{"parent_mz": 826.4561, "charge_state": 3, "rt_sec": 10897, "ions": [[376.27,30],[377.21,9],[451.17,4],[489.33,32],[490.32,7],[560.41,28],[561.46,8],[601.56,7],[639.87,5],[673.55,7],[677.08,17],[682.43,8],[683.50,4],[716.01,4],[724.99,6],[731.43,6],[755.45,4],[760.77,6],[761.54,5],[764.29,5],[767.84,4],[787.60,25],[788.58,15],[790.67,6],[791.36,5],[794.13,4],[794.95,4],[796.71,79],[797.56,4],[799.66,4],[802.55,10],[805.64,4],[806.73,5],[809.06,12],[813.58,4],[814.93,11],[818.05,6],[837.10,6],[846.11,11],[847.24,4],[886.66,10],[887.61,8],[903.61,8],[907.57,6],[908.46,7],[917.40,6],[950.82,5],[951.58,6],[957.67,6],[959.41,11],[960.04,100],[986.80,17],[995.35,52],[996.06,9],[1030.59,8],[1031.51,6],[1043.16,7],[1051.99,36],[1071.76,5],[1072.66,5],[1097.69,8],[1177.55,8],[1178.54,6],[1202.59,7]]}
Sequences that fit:
#1 (+229.16)-C(+57.02)VELADLM(+15.99)TQNAVNLAIK(+229.16) (secure)
Formula: C101[13C]8H187N25[15N]2O33S2; Theoretical neutral mass: 2476.3435 Da; Share of listed intensity explained: 53%; Bonds covered: 12 of 17; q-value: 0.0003; Protein: WD repeat and HMG-box DNA-binding protein 1 (WDHD1, O75717); Organism: Homo sapiens; Observed mass: 2476.346 Da
Peak assignments:
mz,ion
796.71,b12++
995.35,y16++ or b16++
1051.99,b17++
489.33,b2+ or y2+
376.27,y1+
560.41,y3+
787.60,y5+
788.58,y5+ 13C
959.41,b15++
846.11,b13++
802.55,b5+
886.66,y6+
377.21,y1+ 13C
1030.59,b7+
561.46,y3+ 13C
1177.55,b8+
673.55,y4+
1031.51,b7+ 13C
731.43,b4+
957.67,y7+
1178.54,b8+ 13C
1071.76,y8+
639.87,b9++

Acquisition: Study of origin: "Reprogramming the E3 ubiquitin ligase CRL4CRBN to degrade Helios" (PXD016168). The sample was obtained from Homo sapiens. Sample conditions: run type: fraction series; strain: Jurkat; material: cells; health: T-cell acute lymphoblastic leukemia cell line; time: 4 hours; tmt channels: vehicle (DMSO) x3, ALV1 1 µM, ALV2 1 µM; fraction: 7. The proteins were cleaved with trypsin. Instrument used: Orbitrap Fusion Lumos. Fragmentation used: CID. Fragment tolerance: 0.5 m/z.